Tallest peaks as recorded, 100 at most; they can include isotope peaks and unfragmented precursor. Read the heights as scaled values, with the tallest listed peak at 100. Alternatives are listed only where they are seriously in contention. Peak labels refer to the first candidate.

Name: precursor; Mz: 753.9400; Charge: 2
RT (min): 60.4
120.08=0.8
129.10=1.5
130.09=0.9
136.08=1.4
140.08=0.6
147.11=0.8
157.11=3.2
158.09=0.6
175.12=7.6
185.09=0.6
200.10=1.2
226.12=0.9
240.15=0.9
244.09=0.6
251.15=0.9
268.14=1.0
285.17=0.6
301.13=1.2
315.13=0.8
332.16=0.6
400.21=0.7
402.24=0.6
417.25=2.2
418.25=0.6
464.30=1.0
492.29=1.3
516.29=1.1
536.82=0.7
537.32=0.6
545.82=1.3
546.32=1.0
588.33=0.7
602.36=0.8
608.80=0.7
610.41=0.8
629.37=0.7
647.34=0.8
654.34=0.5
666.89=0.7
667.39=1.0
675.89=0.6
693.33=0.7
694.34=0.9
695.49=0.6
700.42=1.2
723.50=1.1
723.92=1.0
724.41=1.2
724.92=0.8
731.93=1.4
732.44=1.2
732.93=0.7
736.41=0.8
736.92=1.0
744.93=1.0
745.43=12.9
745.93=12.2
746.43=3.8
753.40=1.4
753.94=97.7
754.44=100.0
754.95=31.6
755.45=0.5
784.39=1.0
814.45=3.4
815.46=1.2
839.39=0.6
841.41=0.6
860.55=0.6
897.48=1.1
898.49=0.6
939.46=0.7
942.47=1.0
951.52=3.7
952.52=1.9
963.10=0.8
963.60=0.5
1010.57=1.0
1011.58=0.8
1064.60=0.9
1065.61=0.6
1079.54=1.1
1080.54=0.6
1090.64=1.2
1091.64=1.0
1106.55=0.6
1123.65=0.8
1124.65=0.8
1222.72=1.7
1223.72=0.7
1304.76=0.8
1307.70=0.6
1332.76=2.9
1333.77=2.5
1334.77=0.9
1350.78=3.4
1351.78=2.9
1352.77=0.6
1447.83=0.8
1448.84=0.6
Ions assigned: 175.12 y1, 417.25 y3, 647.34 y5, 784.39 y6, 897.48 y7, 1010.57 y8, 1123.65 y9, 1222.72 y10, 1350.78 y11, 675.89 y11^2+, 285.17 b2, 610.41 b5, 860.55 b7, 1090.64 b9, 545.82 b9^2+, 602.36 b10^2+, 1332.76 b11, 666.89 b11^2+, 157.11 y1-18, 158.09 y1-17, 268.14 b2-17, 536.82 b9-18^2+, 744.93 parent-18^2+, 745.43 parent-17^2+, 753.94 parent^2+, 251.15 internal LH, 418.25 y3 iso1, 537.32 b9-18^2+ iso1, 546.32 b9^2+ iso1, 667.39 b11^2+ iso1, 745.93 parent-17^2+ iso1, 746.43 parent-17^2+ iso2, 754.44 parent^2+ iso1, 754.95 parent^2+ iso2, 755.45 parent^2+ iso3, 898.49 y7 iso1, 1011.58 y8 iso1, 1091.64 b9 iso1, 1124.65 y9 iso1, 1223.72 y10 iso1, 1333.77 b11 iso1, 1334.77 b11 iso2, 1351.78 y11 iso1, 1352.77 y11 iso2
Hits: {"RQVILLHTELER": "99%"}
Molecular formula: C66H115N21O19; Matched intensity: 85%; Protein match: Dephospho-CoA kinase domain-containing protein (DCAKD, Q8WVC6); Taxon: Homo sapiens; Measured neutral mass: 1505.865 Da

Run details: The sample material stems from Homo sapiens. Experimental condition: run type: fraction series; strain: HEK293; material: cells; dose: 250 µg peptide; fraction: 06. The protease here was trypsin. Fragmentation = HCD.